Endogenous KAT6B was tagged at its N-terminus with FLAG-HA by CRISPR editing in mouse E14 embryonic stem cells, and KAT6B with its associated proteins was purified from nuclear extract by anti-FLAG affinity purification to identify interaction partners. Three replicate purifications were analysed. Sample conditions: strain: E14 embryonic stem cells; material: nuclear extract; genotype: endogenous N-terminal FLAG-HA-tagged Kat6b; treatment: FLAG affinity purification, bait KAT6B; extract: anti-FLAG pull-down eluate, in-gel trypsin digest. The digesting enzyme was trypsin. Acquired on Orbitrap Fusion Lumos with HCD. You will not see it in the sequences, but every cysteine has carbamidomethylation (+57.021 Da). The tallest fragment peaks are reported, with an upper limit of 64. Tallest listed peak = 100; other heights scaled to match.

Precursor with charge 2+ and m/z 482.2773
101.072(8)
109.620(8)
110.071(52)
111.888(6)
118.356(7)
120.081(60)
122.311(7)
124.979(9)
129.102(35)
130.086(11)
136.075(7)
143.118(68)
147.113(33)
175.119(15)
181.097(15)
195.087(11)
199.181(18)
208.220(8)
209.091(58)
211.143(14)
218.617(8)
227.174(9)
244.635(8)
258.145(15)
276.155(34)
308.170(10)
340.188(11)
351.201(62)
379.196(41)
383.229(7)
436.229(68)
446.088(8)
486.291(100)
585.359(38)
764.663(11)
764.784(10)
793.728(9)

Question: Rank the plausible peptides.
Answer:
  [Gln->pyro-Glu]-QPGLVPLEK [high]

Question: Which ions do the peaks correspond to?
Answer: 147.113 [y1]; 276.155 [y2]; 486.291 [y4]; 585.359 [y5]; 209.091 [b2]; 379.196 [b4]; 129.102 [y1-H2O]; 130.086 [y1-NH3]; 258.145 [y2-H2O]; 181.097 [a2]; 351.201 [a4]; 340.188 [internal-PLE]; 101.072 [immonium Q]